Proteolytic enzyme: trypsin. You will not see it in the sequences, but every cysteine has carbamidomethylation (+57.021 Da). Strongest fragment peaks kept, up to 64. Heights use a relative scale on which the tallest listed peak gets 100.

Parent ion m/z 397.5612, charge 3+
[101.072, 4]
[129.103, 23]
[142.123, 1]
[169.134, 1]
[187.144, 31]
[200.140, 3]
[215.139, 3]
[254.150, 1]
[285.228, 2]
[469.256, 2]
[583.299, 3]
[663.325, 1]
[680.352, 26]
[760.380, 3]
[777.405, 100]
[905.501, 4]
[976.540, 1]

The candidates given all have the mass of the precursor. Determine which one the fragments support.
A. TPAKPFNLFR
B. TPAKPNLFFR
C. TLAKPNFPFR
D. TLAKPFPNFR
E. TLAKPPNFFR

E
The matched b and y ions number 0 for A, 1 for B, 5 for C, 5 for D and 7 for E.

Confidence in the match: 0.99
Fragment assignments: 187.14 a2; 200.14 AK internal; 215.14 b2; 469.26 y3; 583.30 y4; 663.33 y5-NH3; 680.35 y5; 760.38 y6-NH3; 777.41 y6; 905.50 y7; 976.54 y8